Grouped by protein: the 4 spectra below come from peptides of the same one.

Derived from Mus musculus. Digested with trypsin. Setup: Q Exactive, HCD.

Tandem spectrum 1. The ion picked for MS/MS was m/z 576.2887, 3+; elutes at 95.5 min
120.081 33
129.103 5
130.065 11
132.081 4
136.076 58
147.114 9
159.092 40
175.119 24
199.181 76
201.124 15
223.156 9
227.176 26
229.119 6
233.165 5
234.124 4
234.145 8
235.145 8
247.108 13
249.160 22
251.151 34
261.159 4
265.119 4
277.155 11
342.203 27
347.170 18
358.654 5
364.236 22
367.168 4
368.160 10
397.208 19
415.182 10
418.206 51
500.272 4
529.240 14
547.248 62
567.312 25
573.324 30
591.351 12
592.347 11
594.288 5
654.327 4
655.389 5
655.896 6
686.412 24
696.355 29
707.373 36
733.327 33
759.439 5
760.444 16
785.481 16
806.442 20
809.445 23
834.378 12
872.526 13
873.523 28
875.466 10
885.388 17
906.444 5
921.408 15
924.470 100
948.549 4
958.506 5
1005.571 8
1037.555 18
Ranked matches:
* LHLLDDVSTWEAGDR 99%
Assigned peaks: [(159.092, "imm. W"), (175.119, "y1"), (223.156, "a2"), (251.151, "b2"), (265.119, "y5-H2O^2+"), (342.203, "int(LLD)"), (347.170, "y3"), (358.654, "y6-NH3^2+"), (364.236, "b3"), (367.168, "y6^2+"), (418.206, "y4"), (529.240, "y5-H2O"), (547.248, "y5"), (592.347, "b5"), (707.373, "b6"), (733.327, "y6"), (806.442, "b7"), (834.378, "y7"), (875.466, "b8-H2O"), (921.408, "y8")]
Looks chimeric with: FGYVLPDITK (2+, m/z 576.82): y1 147.114, b3 368.160, y5 573.324, y6 686.412, y7 785.481, y8 948.549

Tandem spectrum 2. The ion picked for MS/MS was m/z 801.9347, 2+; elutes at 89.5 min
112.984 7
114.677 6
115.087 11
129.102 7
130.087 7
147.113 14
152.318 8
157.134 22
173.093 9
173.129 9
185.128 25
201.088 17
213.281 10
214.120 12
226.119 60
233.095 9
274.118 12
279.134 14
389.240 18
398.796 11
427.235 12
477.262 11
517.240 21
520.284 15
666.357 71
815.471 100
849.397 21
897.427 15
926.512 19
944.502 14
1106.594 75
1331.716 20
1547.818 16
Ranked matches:
* AISPQYQPVVMLEK 99%
Assigned peaks: [(129.102, "y1-H2O"), (130.087, "y1-NH3"), (147.113, "y1"), (157.134, "a2"), (185.128, "b2"), (226.119, "int(PQ)"), (389.240, "y3"), (427.235, "int(PVVM)"), (517.240, "int(PQYQ)"), (520.284, "y4"), (666.357, "y11^2+"), (815.471, "y7"), (926.512, "y8-NH3"), (1106.594, "y9"), (1331.716, "y11")]

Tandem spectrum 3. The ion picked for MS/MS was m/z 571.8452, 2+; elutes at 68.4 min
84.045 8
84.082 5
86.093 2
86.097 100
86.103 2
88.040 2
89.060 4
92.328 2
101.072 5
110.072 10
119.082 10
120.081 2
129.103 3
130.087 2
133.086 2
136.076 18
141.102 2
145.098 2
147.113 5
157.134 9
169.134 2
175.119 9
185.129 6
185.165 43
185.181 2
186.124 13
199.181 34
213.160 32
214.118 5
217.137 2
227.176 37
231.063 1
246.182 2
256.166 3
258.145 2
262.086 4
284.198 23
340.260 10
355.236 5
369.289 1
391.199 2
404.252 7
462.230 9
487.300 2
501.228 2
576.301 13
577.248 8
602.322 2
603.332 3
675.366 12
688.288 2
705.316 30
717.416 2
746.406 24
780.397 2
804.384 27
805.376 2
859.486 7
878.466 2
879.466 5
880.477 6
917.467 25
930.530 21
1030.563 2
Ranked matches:
* IVAIAVGDSAVK 99%
Assigned peaks: [(84.082, "imm. K-NH3"), (86.097, "imm. L/I"), (88.040, "imm. D"), (129.103, "y1-H2O"), (130.087, "y1-NH3"), (147.113, "y1"), (157.134, "int(AI-CO)"), (185.129, "int(AI)"), (185.165, "a2"), (213.160, "b2"), (246.182, "y2"), (256.166, "int(AIA)"), (258.145, "int(SAV)"), (284.198, "b3"), (355.236, "int(VAIA)"), (404.252, "y4"), (576.301, "y6"), (675.366, "y7"), (746.406, "y8"), (859.486, "y9"), (930.530, "y10")]
Looks chimeric with: LLLVQDASER (2+, m/z 572.33): y1 175.119, b2 227.176, b3 340.260, y4 462.230, y6 705.316, y7 804.384, y8 917.467, y9 1030.563

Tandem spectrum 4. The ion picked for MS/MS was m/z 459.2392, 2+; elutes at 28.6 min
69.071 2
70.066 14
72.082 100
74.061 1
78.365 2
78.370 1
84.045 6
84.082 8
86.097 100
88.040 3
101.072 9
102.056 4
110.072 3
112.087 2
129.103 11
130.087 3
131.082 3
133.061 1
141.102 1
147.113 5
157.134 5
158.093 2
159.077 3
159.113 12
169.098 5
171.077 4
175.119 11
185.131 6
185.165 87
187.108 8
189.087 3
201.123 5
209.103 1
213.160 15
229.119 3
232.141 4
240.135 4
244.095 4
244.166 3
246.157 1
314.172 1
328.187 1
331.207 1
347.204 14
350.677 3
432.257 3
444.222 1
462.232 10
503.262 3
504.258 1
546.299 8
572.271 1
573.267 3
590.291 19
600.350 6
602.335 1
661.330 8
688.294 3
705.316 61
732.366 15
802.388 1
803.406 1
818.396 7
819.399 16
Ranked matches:
* VIDQDTAR 99%
Assigned peaks: [(72.082, "imm. V"), (74.061, "imm. T"), (84.045, "imm. Q-NH3"), (86.097, "imm. L/I"), (88.040, "imm. D"), (101.072, "imm. Q"), (112.087, "imm. R-NH3"), (158.093, "y1-NH3"), (175.119, "y1"), (185.165, "a2"), (201.123, "int(ID-CO)"), (213.160, "b2"), (229.119, "int(ID)"), (244.095, "int(DQ)"), (246.157, "y2"), (328.187, "b3"), (347.204, "y3"), (444.222, "y4-H2O"), (462.232, "y4"), (573.267, "y5-NH3"), (590.291, "y5"), (688.294, "y6-NH3"), (705.316, "y6"), (818.396, "y7")]

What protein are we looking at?
Cell surface hyaluronidase (Cemip2, Q5FWI3).

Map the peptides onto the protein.
VIDQDTAR (271-278), IVAIAVGDSAVK (309-320), LHLLDDVSTWEAGDR (418-432), AISPQYQPVVMLEK (1029-1042).

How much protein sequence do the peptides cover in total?
Sequence coverage: 49/1383 residues, 4%.